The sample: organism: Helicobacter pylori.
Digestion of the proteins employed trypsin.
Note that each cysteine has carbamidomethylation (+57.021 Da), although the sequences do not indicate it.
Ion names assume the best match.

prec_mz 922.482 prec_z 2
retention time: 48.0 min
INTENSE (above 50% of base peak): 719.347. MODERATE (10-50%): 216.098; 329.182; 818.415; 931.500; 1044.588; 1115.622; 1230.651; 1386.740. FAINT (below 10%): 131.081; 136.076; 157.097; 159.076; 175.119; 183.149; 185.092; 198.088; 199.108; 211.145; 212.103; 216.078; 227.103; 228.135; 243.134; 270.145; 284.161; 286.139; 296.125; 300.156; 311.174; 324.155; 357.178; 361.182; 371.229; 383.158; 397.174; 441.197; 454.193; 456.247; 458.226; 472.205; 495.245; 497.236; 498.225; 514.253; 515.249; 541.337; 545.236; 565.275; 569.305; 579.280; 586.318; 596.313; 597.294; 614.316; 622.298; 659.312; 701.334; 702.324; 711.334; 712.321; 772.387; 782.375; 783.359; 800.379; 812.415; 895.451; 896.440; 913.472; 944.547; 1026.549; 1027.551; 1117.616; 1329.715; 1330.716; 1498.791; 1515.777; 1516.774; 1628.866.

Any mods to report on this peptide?
No, none.

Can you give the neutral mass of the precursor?
It is 1842.949 Da, since (m/z − 1.00728) × 2 gives that value.

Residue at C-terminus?
It is arginine (R).

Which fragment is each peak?
m/z 175.119: y1
m/z 361.182: y3
m/z 565.275: y5
m/z 622.298: y6
m/z 719.347: y7
m/z 818.415: y8
m/z 931.500: y9
m/z 1044.588: y10
m/z 1115.622: y11
m/z 1230.651: y12
m/z 1329.715: y13
m/z 1386.740: y14
m/z 1515.777: y15
m/z 1628.866: y16
m/z 216.098: b2
m/z 329.182: b3
m/z 458.226: b4
m/z 515.249: b5
m/z 614.316: b6
m/z 800.379: b8
m/z 913.472: b9
m/z 1026.549: b10
m/z 701.334: y7-H2O
m/z 702.324: y7-NH3
m/z 1027.551: y10-NH3
m/z 198.088: b2-H2O
m/z 311.174: b3-H2O
m/z 441.197: b4-NH3
m/z 497.236: b5-H2O
m/z 498.225: b5-NH3
m/z 597.294: b6-NH3
m/z 711.334: b7-H2O
m/z 712.321: b7-NH3
m/z 782.375: b8-H2O
m/z 783.359: b8-NH3
m/z 895.451: b9-H2O
m/z 896.440: b9-NH3
m/z 586.318: a6
m/z 772.387: a8
m/z 157.097: int. GV
m/z 212.103: int. PGG
m/z 228.135: int. NL
m/z 243.134: int. LE
m/z 286.139: int. EGV
m/z 300.156: int. LEG
m/z 357.178: int. NLE
m/z 545.236: int. PGGFGE
m/z 1330.716: y13 isotope
m/z 1516.774: y15 isotope

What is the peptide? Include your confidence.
{"TNLEGVDAILVPGGFGER": "99%"}

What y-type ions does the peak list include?
y1, y3, y5, y6, y7, y8, y9, y10, y11, y12, y13, y14, y15 and y16.